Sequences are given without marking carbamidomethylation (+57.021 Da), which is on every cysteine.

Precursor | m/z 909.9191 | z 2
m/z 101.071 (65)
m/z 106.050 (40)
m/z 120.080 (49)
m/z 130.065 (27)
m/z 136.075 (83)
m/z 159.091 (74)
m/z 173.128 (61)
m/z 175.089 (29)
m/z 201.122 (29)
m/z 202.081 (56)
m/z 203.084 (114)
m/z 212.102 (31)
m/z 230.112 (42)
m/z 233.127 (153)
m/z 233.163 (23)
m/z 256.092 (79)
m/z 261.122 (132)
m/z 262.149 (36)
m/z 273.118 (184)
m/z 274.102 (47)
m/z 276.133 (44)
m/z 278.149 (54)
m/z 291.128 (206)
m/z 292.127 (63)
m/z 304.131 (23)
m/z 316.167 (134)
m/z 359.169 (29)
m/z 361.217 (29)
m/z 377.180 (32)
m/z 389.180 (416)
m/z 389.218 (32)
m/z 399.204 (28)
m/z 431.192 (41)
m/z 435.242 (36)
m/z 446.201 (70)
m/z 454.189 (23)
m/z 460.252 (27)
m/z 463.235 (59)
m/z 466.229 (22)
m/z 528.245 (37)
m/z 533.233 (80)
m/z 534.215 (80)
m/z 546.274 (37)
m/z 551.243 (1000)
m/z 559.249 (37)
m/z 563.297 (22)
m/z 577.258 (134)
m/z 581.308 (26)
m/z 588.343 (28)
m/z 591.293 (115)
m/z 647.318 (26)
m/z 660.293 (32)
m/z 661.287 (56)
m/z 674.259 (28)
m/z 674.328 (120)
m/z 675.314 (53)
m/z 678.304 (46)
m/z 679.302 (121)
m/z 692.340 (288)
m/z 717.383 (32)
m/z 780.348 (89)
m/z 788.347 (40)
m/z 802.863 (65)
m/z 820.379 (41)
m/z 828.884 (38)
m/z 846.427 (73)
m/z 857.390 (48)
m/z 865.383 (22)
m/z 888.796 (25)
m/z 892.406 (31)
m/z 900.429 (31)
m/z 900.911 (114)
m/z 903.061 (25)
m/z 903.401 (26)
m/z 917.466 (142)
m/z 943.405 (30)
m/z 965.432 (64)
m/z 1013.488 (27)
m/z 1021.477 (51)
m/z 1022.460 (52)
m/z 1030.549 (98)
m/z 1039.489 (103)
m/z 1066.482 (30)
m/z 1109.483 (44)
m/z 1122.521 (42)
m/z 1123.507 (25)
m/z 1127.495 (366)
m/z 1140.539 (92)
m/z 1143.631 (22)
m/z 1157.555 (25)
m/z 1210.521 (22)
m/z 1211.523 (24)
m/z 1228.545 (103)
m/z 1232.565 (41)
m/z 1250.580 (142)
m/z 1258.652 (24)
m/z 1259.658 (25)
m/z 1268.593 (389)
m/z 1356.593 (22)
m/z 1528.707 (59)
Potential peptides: {"MALFQTPSYTQPYQGS": 0.99}
Mods: none | Chemical formula: C82H119N19O26S | Calculated monoisotopic mass: 1817.8294 Da | Error: -3.2 ppm | Bonds covered: 12 of 15 | Protein: Uromodulin (UMOD, P07911) | Location: 460-475 | Organism: Homo sapiens | Stretches of unproven order: M1-A2, P7-S8, Q14-G15
Assigned peaks:
immonium Q	101.07
y1	106.05
immonium F	120.08
immonium Y	136.08
a2	175.09
b2	203.08
internal QT-H2O	212.10
internal QT	230.11
internal PY-CO	233.13
internal PY	261.12
y3-H2O	273.12
y3-NH3	274.10
internal FQ	276.13
y3	291.13
internal YQ	292.13
b3	316.17
internal FQT-H2O	359.17
internal FQT	377.18
internal QPY	389.18
internal LFQ	389.22
a4	435.24
internal PYQG	446.20
y4	454.19
internal ALFQ	460.25
b4	463.24
y5-H2O	533.23
y5-NH3	534.22
y5	551.24
a5	563.30
internal PSYTQ	577.26
b5	591.29
y6-H2O	661.29
b6-H2O	674.33
b6-NH3	675.31
y6	679.30
b6	692.34
y7	780.35
parent-H2O 2+	900.91
y8	943.41
b9-H2O	1021.48
b9-NH3	1022.46
b9	1039.49
y10-H2O	1109.48
b10-H2O	1122.52
b10-NH3	1123.51
y10	1127.50
b10	1140.54
y11-H2O	1210.52
y11-NH3	1211.52
y11	1228.55
b11-H2O	1250.58
b11	1268.59
y12	1356.59
b13	1528.71

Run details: The sample was obtained from Homo sapiens. Trypsin digestion, strong anion exchange enrichment with 0.4/0.8/1.6 M NaCl elution, chondroitinase ABC partial depolymerization; LC-MS/MS with HCD on Q Exactive (some on Orbitrap Fusion); variable collision energy and sodium adducts. Experimental condition: material: urine. Precursors were fragmented using HCD.